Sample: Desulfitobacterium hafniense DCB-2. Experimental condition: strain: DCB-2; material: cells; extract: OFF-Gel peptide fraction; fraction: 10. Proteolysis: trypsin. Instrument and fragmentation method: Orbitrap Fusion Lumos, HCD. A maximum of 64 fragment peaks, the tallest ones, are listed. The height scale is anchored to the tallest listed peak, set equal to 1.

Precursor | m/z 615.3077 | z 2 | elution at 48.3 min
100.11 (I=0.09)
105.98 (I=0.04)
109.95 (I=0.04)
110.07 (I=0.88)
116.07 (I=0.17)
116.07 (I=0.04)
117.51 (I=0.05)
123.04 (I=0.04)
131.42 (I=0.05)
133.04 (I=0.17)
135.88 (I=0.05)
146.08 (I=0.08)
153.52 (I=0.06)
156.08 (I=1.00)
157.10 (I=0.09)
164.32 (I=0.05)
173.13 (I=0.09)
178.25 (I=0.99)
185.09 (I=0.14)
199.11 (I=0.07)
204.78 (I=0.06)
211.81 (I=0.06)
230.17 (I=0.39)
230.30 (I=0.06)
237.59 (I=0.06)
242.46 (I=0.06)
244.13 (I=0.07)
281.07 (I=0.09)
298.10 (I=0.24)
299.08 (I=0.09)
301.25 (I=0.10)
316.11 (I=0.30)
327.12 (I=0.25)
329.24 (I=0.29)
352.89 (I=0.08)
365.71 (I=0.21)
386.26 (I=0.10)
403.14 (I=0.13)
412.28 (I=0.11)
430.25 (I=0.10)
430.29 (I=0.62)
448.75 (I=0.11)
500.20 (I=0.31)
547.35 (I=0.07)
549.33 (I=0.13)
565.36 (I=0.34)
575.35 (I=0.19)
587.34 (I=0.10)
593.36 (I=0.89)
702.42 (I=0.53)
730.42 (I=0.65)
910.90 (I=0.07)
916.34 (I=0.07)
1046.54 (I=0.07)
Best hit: [TMT6plex]-VTYHPSC[Carbamidomethyl]H (prob. 99%)
Molecular formula: C51[13C]4H81N14[15N]O15S | Theoretical neutral mass: 1228.5862 Da | Explained intensity: 69% | Backbone bonds with an ion: 7 of 7 | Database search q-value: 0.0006 | From protein: Cysteine-rich domain-containing protein (Dhaf_3259, B8G1M5) | Precursor neutral mass: 1228.601 Da | Termini: one end was not made by the enzyme
Peaks accounted for:
m/z 156.08: y_1
m/z 593.36: b_3
m/z 110.07: imm(H)
m/z 730.42: b_4
m/z 430.29: b_2
m/z 702.42: a_4
m/z 230.17: intact tag
m/z 565.36: a_3
m/z 500.20: y_4
m/z 316.11: y_2
m/z 329.24: b_1
m/z 298.10: y_2-H2O
m/z 365.71: b_4^2+
m/z 575.35: b_3-H2O
m/z 133.04: imm(C(cam))
m/z 185.09: internal PS
m/z 403.14: y_3
m/z 448.75: b_6-H2O^2+
m/z 412.28: b_2-H2O
m/z 301.25: a_1
m/z 157.10: internal PS-CO